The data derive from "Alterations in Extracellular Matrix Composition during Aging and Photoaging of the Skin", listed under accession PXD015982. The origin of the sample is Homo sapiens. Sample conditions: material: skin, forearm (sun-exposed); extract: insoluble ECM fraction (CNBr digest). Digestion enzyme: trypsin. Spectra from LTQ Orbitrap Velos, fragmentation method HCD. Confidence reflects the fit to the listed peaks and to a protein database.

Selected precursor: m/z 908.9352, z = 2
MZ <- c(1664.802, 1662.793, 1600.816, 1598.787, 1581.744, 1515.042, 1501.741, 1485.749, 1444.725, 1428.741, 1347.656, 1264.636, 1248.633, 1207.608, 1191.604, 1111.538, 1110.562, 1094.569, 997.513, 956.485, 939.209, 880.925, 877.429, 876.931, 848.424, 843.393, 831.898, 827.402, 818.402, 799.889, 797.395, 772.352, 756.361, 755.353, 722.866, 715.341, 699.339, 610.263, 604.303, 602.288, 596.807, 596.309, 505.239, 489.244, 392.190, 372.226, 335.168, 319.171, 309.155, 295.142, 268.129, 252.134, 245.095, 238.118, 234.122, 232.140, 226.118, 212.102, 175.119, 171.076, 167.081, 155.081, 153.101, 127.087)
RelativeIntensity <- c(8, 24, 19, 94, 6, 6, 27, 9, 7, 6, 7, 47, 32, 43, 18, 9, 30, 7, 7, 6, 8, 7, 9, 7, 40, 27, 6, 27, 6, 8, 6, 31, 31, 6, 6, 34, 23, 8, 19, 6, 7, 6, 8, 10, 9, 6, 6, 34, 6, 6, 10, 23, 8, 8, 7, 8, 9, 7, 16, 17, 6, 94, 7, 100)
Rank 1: GPPGPM[+15.9949]GPP[+15.9949]GLAGPPGESGR, 0.40; or GPPGP[+15.9949]MGPP[+15.9949]GLAGPPGESGR, 0.15; or GPP[+15.9949]GPMGPP[+15.9949]GLAGPPGESGR, 0.10
The fragments leave the site open.
Observed mass: 1815.856 Da
Identified fragments under the best match:
127.087 a2
155.081 b2
171.076 internal-P[+15.9949]G
175.119 y1
226.118 internal-AGP
232.140 y2
234.122 b3-H2O
245.095 internal-PM[+15.9949]
252.134 b3
268.129 internal-GPP[+15.9949]
309.155 b4
319.171 y3
489.244 b6-CH4SO
505.239 y5
602.288 y6
604.303 y13++
610.263 b7
699.339 y7
756.361 y8
827.402 y9
831.898 y18++
876.931 precursor-CH4SO++
877.429 precursor-CH4SO++ isotope
997.513 y11
1110.562 y12
1207.608 y13
1248.633 b15-CH4SO
1264.636 y14
1347.656 y15-CH4SO
1444.725 y16-CH4SO
1501.741 y17-CH4SO
1598.787 y18-CH4SO
1662.793 y18